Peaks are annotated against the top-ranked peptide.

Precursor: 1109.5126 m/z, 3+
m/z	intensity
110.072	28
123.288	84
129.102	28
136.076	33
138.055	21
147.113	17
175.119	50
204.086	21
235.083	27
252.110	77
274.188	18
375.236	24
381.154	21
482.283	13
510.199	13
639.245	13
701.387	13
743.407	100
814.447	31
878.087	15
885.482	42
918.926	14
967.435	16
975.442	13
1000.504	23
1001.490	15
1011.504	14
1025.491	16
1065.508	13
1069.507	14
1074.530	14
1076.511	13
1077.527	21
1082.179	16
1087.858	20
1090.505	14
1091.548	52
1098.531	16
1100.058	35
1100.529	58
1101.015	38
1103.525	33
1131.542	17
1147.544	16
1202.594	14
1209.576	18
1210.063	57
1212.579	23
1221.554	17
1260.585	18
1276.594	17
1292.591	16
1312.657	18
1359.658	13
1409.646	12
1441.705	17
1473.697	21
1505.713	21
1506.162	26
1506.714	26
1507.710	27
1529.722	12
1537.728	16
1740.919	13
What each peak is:
ion	m/z
y1	175.119
y3	375.236
y7	743.407
y8	814.447
y9	885.482
y10	1000.504
y11	1147.544
y12	1276.594
y28 2+	1473.697
b2	252.110
b3	381.154
b4	510.199
b5	639.245
b20 2+	1090.505
b22 2+	1221.554
b24 2+	1292.591
y28-CH4SO 2+	1441.705
y29-NH3 2+	1529.722
b2-NH3	235.083
b18-H2O 2+	967.435
parent-H2O 3+	1103.525
immonium H	110.072
Ranked matches:
* NHEEEMLALRGQTGGDVNVEM[Oxidation]DAAPGVDLSR (0.55)
* NHEEEM[Oxidation]LALRGQTGGDVNVEMDAAPGVDLSR (0.20)
* NHEEEM[Oxidation]NALRGQVGGDVNVEMDAAPGVDLSR via the M+1 peak (0.15)
Observed mass: 3325.516 Da

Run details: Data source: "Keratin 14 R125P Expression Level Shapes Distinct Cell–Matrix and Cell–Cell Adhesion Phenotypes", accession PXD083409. Species of origin: Homo sapiens. Enzymatic digestion was performed using trypsin. The instrument was Q Exactive HF.